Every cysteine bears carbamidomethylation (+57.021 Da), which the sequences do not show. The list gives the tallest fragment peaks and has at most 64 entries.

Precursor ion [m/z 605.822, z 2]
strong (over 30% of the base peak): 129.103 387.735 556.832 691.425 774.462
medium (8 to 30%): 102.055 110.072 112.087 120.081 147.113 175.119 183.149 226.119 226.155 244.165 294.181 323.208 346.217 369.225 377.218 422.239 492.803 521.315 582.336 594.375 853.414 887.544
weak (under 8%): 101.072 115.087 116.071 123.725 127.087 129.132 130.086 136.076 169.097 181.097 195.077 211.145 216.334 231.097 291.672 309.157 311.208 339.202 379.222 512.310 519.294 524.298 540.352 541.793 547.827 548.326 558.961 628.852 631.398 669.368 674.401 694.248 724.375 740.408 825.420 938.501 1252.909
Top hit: AGPLT[Phospho]PPKPPR
Probability: 99%
Monoisotopic mass: 1209.6271 Da
Intensity explained: 60%
Cleavages seen: 7 of 10
Protein: Disks large homolog 5 (DLG5, Q8TDM6)
Location: 1007-1017
Species: Homo sapiens
Order taken from the database: A1-G2, P7-K8
Matched peaks: 691.425 -> y6, 556.832 -> precursor-H3PO4²⁺, 774.462 -> y7-H3PO4, 387.735 -> y7-H3PO4²⁺, 492.803 -> y9-H3PO4²⁺, 226.119 -> b3, 369.225 -> y3, 175.119 -> y1, 422.239 -> b5-H3PO4, 594.375 -> y5, 346.217 -> y6²⁺, 521.315 -> y10-H3PO4²⁺, 112.087 -> Imm-R-NH3, 323.208 -> int(PPK), 887.544 -> y8-H3PO4, 183.149 -> int(PL-CO), 226.155 -> int(PK), 541.793 -> y9²⁺, 311.208 -> a4, 211.145 -> int(PL), 519.294 -> b6-H3PO4, 101.072 -> a2, 339.202 -> b4, 674.401 -> y6-NH3

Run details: In terms of species, the sample is from Homo sapiens. Sample conditions: material: cultured cells (cell line). The mass spectrometer used for acquisition was Q Exactive HF.